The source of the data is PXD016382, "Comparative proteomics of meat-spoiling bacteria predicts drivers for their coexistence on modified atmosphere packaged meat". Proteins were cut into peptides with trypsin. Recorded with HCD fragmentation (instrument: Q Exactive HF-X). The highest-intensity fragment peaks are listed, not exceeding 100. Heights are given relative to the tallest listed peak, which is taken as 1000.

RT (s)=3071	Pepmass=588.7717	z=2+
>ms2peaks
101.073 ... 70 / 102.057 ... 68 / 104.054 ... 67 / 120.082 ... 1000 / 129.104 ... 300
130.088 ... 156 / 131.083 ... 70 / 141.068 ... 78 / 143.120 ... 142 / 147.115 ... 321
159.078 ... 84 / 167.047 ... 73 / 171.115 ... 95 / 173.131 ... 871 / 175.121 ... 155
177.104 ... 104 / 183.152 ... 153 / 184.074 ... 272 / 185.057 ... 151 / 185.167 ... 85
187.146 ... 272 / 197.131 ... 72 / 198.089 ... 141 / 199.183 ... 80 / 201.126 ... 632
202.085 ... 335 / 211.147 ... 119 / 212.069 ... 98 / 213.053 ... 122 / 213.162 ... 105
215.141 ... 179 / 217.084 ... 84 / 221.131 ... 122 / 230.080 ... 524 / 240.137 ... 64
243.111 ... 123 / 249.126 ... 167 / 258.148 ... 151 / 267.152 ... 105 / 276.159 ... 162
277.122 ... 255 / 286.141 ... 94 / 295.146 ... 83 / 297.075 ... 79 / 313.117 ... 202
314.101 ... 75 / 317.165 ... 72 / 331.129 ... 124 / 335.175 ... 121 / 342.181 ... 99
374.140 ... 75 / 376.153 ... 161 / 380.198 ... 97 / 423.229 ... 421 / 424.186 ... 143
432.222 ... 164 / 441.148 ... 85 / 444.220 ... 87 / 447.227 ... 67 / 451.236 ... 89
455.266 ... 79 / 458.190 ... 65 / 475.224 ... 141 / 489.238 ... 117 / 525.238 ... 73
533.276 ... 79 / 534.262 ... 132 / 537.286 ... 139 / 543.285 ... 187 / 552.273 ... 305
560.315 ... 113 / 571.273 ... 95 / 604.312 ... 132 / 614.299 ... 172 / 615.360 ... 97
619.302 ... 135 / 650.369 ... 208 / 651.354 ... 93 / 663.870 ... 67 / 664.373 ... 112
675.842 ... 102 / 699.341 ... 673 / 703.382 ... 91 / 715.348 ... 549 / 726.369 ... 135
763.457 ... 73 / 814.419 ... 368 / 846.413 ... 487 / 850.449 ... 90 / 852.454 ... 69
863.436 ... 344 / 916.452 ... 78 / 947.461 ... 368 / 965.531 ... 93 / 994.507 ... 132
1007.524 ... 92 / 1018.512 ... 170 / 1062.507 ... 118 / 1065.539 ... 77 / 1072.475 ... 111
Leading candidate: NDTFFEFEK, confident
Modifications: none; Calculated monoisotopic mass: 1175.5135 Da; Precursor error: +13.0 ppm; Matched intensity: 35%; Cleavages seen: 7 of 8; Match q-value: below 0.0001; Observed mass: 1175.529 Da; Order taken from the database: N1-D2
Ions assigned:
147.115 → y1+
276.159 → y2+
423.229 → y3+
552.273 → y4+
699.341 → y5+
846.413 → y6+
947.461 → y7+
230.080 → b2+
331.129 → b3+
129.104 → y1-H2O+
130.088 → y1-NH3+
258.148 → y2-H2O+
534.262 → y4-H2O+
212.069 → b2-H2O+
213.053 → b2-NH3+
313.117 → b3-H2O+
314.101 → b3-NH3+
202.085 → a2+
525.238 → int. TFFE
102.057 → imm E
120.082 → imm F
Looks chimeric with: GTGFVTYFER (2+, m/z 588.80): b2+ 159.078, y1+ 175.121, y3+ 451.236, y4+ 614.299, y5+ 715.348, y6+ 814.419, y8+ 1018.512